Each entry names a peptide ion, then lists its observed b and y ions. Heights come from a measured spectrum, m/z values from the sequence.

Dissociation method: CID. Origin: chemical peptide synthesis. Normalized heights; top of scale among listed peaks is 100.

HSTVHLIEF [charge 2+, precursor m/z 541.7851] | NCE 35
166.086	5	y1+
213.111	1	b4++
225.098	1	b2+
281.640	1	b5++
295.129	6	y2+
326.146	1	b3+
338.182	7	b6++
379.216	4	y6++
394.724	14	b7++
408.213	2	y3+
425.214	1	b4+
459.246	100	b8++
473.256	1	y8++
521.297	1	y4+
562.273	2	b5+
658.356	2	y5+
675.357	4	b6+
757.424	1	y6+
788.441	24	b7+
858.472	1	y7+
917.484	6	b8+
945.504	1	y8+

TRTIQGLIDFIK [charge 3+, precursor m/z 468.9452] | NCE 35
147.113	3	y1+
180.106	1	b3++
204.136	1	y3++
258.156	3	b2+
260.197	2	y2+
261.650	3	y4++
300.677	48	b5++
318.192	15	y5++
329.188	7	b6++
359.204	5	b3+
374.734	14	y6++
385.730	83	b7++
403.245	20	y7++
407.265	6	y3+
442.272	41	b8++
472.288	5	b4+
499.785	5	b9++
522.292	41	y4+
573.319	10	b10++
574.340	3	y10++
600.346	14	b5+
629.861	5	b11++
635.376	100	y5+
652.390	2	y11++
657.368	14	b6+
748.460	4	y6+
770.452	18	b7+
805.482	42	y7+
883.536	1	b8+
933.540	1	y8+
1145.631	1	b10+
1147.672	1	y10+

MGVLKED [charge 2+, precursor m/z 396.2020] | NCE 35
134.045	2	y1+
189.069	30	b2+
263.087	3	y2+
265.162	1	b5++
288.138	41	b3+
302.171	7	y5++
329.683	4	b6++
330.682	1	y6++
391.182	5	y3+
401.222	1	b4+
504.266	71	y4+
529.317	2	b5+
603.335	37	y5+
658.359	6	b6+
660.356	100	y6+

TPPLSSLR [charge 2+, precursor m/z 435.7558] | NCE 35
175.119	1	y1+
199.108	22	b2+
288.179	1	y5++
288.203	1	y2+
296.160	2	b3+
336.706	55	y6++
375.235	2	y3+
385.232	36	y7++
409.245	3	b4+
462.267	10	y4+
496.277	1	b5+
575.351	5	y5+
583.309	1	b6+
672.404	100	y6+
696.393	1	b7+
769.457	1	y7+

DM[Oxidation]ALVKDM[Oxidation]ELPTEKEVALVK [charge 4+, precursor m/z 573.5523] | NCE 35
180.136	1	y3++
246.181	35	y2+
262.841	79	y7+++
263.070	79	b2+
265.189	6	y5++
334.107	53	b3+
359.265	3	y3+
371.889	12	y10+++
393.758	13	y7++
395.194	5	b7++
409.583	4	y11+++
430.302	10	y4+
447.191	23	b4+
452.598	1	y12+++
458.279	9	y8++
468.712	4	b8++
501.609	13	y13+++
508.803	9	y9++
529.371	45	y5+
533.233	14	b9++
539.952	20	y14+++
545.265	64	b14+++
546.259	47	b5+
582.650	74	y15+++
588.279	7	b15+++
589.775	8	b10++
613.871	46	y11++
621.302	6	b16+++
638.302	11	b11++
644.981	10	b17+++
658.413	25	y6+
674.354	7	b6+
688.825	79	b12++
715.699	11	b19+++
726.058	12	y19+++
751.910	38	y13++
753.347	100	b13++
786.508	23	y7+
789.381	10	b7+
809.424	31	y14++
817.394	4	b14++
873.471	17	y15++
881.916	2	b15++
915.551	3	y8+
923.006	7	y16++
931.450	2	b16++
936.417	2	b8+
1016.599	2	y9+
1023.510	6	b18++
1065.459	2	b9+
1088.584	1	y19++
1113.651	5	y10+
1178.543	4	b10+
1275.596	1	b11+
1376.644	1	b12+
1505.686	1	b13+

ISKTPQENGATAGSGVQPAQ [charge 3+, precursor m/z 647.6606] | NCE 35
201.123	1	b2+
218.114	1	y2+
315.166	17	y3+
328.192	1	b6++
329.218	1	b3+
392.714	1	b7++
430.266	1	b4+
443.225	2	y4+
449.735	1	b8++
478.246	1	b9++
513.764	2	b10++
527.319	1	b5+
542.293	1	y5+
564.288	2	b11++
599.315	11	y6+
599.807	6	b12++
628.318	3	b13++
655.377	1	b6+
671.833	2	b14++
686.347	1	y7+
700.344	1	b15++
743.368	4	y8+
749.878	6	b16++
784.420	4	b7+
813.908	65	b17++
814.405	65	y9+
862.434	2	b18++
897.953	100	b19++
898.463	100	b8+
914.445	1	y19++
915.453	1	y10+
955.484	1	b9+
986.490	1	y11+
1026.521	1	b10+
1043.512	1	y12+
1127.569	1	b11+
1157.555	1	y13+
1198.606	1	b12+
1498.750	1	b16+

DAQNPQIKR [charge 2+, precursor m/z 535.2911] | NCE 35
175.119	19	y1+
187.071	1	b2+
303.214	2	y2+
315.130	1	b3+
321.208	10	y5++
378.230	4	y6++
416.298	10	y3+
429.173	15	b4+
442.259	3	y7++
448.235	6	b8++
526.226	77	b5+
544.357	5	y4+
641.409	100	y5+
654.284	1	b6+
755.452	3	y6+
767.368	1	b7+
883.511	1	y7+
895.463	10	b8+
954.548	1	y8+

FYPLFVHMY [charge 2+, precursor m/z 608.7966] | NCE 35
182.081	1	y1+
275.128	1	y4++
311.139	29	b2+
313.122	1	y2+
405.204	1	y6++
408.192	2	b3+
450.181	6	y3+
453.731	100	y7++
518.260	1	b8++
521.276	4	b4+
535.262	2	y8++
549.249	6	y4+
668.344	4	b5+
696.317	7	y5+
767.413	6	b6+
809.401	3	y6+
904.472	2	b7+
906.454	100	y7+
1035.512	1	b8+
1069.518	1	y8+

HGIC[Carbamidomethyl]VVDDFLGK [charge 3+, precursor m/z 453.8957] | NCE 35
147.113	1	y1+
159.113	1	y3++
195.088	1	b2+
204.134	5	y2+
232.647	1	y4++
234.605	7	b4++
284.139	26	b5++
290.160	1	y5++
308.172	1	b3+
317.218	2	y3+
333.673	88	b6++
347.674	9	y6++
391.187	2	b7++
397.208	35	y7++
446.742	2	y8++
448.700	1	b8++
464.287	3	y4+
468.202	21	b4+
522.234	6	b9++
526.758	1	y9++
567.271	64	b5+
579.314	40	y5+
583.300	1	y10++
666.339	5	b6+
694.341	100	y6+
781.366	1	b7+
793.409	35	y7+
892.477	1	y8+
896.393	1	b8+
1043.462	1	b9+

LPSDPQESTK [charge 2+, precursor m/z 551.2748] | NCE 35
211.144	4	b2+
248.160	1	y2+
298.176	1	b3+
335.193	3	y3+
345.177	5	y6++
402.690	1	y7++
413.203	16	b4+
446.206	1	y8++
464.235	2	y4+
494.733	100	y9++
510.256	1	b5+
592.294	1	y5+
638.314	1	b6+
689.346	25	y6+
767.357	3	b7+
804.373	6	y7+
854.389	1	b8+
891.405	20	y8+
955.437	1	b9+
988.458	4	y9+

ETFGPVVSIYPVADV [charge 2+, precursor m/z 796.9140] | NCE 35
233.113	2	y2+
304.150	2	y3+
378.166	1	b3+
403.219	3	y4+
435.187	1	b4+
500.271	44	y5+
532.240	2	b5+
631.309	14	b6+
663.335	72	y6+
730.377	100	b7+
776.419	11	y7+
817.409	3	b8+
863.451	97	y8+
930.493	55	b9+
962.519	9	y9+
1093.556	41	b10+
1158.641	2	y11+
1215.662	4	y12+
1289.678	10	b12+
1360.715	9	b13+
1362.730	3	y13+
1475.742	2	b14+

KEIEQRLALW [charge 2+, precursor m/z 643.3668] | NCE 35
205.097	7	y1+
258.145	5	b2+
314.669	1	b5++
318.181	12	y2+
371.229	5	b3+
389.218	1	y3+
392.719	1	b6++
393.735	1	y6++
449.261	5	b7++
458.256	1	y7++
484.780	27	b8++
500.271	7	b4+
502.302	1	y4+
514.798	1	y8++
541.322	100	b9++
579.319	1	y9++
628.330	1	b5+
658.404	7	y5+
784.431	6	b6+
786.462	26	y6+
897.515	8	b7+
915.505	20	y7+
968.552	21	b8+
1028.589	32	y8+
1081.636	10	b9+
1157.631	26	y9+